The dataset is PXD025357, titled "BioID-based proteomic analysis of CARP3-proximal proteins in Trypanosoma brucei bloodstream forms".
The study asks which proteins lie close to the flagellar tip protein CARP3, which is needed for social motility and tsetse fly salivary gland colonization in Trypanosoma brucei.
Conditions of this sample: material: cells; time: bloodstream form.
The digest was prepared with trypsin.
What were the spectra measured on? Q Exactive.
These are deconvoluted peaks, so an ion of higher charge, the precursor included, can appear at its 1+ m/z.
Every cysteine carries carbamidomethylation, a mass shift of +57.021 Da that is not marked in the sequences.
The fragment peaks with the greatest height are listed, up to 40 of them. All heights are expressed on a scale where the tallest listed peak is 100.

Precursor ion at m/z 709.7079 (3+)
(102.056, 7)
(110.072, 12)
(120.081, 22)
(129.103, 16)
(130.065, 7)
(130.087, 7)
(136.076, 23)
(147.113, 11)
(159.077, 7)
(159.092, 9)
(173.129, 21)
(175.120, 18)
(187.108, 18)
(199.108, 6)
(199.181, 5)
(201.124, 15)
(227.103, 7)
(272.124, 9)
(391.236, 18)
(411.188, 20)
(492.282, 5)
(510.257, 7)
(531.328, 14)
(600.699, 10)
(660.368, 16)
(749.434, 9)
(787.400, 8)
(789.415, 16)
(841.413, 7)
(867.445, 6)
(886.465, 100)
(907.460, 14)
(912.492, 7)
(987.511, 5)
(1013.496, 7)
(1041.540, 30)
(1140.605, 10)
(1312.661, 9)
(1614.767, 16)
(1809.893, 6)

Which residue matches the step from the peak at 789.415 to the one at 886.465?
The distance between the peaks is 97.050, which fits the residue mass of proline (P), 97.053.

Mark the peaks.
102.06 imm(E); 110.07 imm(H); 136.08 imm(Y); 173.13 a2; 175.12 y1; 187.11 internal VS; 199.11 internal TP; 201.12 b2; 227.10 internal PE; 531.33 y5; 660.37 y6; 749.43 b8; 789.42 y7; 886.47 y8; 907.46 y17(2+); 912.49 b9; 987.51 y9; 1041.54 b10; 1140.61 b11

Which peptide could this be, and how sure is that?
SILAAHGVYEVTPEEGVSLR
Probability correct: 99%

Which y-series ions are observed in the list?
y1, y5, y6, y7, y8, y9 and y17.

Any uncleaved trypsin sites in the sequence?
No missed sites.

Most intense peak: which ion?
Ion: y8. m/z: 886.465. Corresponds to the last 8 residues (PEEGVSLR), charge 1+.